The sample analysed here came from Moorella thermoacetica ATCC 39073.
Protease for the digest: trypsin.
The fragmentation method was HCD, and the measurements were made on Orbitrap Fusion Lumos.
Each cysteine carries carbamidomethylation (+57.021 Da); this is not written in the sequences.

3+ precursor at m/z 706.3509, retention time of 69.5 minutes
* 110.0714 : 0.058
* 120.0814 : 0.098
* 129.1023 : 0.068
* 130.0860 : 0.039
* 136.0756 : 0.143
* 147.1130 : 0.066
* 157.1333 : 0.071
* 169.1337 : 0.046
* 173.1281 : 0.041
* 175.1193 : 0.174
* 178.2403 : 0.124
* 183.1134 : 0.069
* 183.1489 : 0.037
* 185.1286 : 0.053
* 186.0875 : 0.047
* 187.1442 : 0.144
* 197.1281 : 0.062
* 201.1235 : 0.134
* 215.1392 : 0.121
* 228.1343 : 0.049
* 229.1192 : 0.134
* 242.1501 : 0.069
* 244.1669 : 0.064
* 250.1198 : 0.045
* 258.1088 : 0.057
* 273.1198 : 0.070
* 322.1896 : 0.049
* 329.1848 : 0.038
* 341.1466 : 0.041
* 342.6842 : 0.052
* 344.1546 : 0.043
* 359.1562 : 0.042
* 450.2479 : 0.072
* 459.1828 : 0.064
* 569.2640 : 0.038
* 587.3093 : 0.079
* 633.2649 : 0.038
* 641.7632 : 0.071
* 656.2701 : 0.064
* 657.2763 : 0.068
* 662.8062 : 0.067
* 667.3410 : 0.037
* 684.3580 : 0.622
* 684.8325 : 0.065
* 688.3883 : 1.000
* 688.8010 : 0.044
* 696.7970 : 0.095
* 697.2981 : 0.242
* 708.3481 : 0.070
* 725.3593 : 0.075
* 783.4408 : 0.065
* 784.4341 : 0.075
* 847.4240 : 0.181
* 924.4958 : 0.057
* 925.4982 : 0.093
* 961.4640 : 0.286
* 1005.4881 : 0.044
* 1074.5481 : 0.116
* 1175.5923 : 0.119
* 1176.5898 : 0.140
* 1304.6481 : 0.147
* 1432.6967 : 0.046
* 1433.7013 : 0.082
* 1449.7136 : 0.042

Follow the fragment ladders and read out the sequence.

Precursor: m/z 706.3509; charge: 3+; neutral mass: 2116.031 Da.

Stepping through the y ions from the C-terminus, beginning from water plus a proton (19.018):
y1 175.1193: +156.1015 = R
y2 322.1896: +147.0703 = F
y3 450.2479: +128.0583 = Q
y4 587.3093: +137.0614 = H
y5 684.3580: +97.0487 = P
y6 847.4240: +163.0660 = Y
y7 961.4640: +114.0400 = N
y8 1074.5481: +113.0841 = L/I
y9 1175.5923: +101.0442 = T
y10 1304.6481: +129.0558 = E
y11 1432.6967: +128.0486 = Q
How far from the last y ion to MH+? 684.34 = a gap, not read here

b series, read from the N-terminus, starting from a proton (1.007):
b2 229.1192: +228.1119 = a mass that would fit D + L/I, or E + V, or M + P
b? 1433.7013: +1204.5821 = a gap, not read here

b 229.1192 plus y 1432.6967 differs from the neutral mass plus two protons by 456.23 = a gap, not read here

That gives [228.1119][456.23]QETLNYPHQFR; these steps do not settle the rest. Leu and Ile weigh the same, so both are written L.

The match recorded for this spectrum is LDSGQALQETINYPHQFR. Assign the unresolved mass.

Gap 228.1119 -> LD (228.111)
Gap 456.23 -> SGQAL (456.233)
The whole peptide comes to 2116.034 Da, against 2116.031 measured.

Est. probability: 0.99
Matched peaks:
y1	175.1193
y2	322.1896
y3	450.2479
y4	587.3093
y5	684.3580
y5^2+	342.6842
y6	847.4240
y7	961.4640
y8	1074.5481
y9	1175.5923
y10	1304.6481
y11	1432.6967
b2	229.1192
b13	1433.7013
y11-NH3^2+	708.3481
b7-H2O	667.3410
a2	201.1235
int. AL-CO	157.1333
int. AL	185.1286
int. GQ	186.0875
int. TI-CO	187.1442
int. TI-H2O	197.1281
int. TI	215.1392
int. IN	228.1343
int. LQ	242.1501
int. QE	258.1088
int. SGQ	273.1198
int. TIN	329.1848
int. QET-H2O	341.1466
int. QET	359.1562
imm(H)	110.0714
imm(F)	120.0814
imm(Y)	136.0756
y9 iso1	1176.5898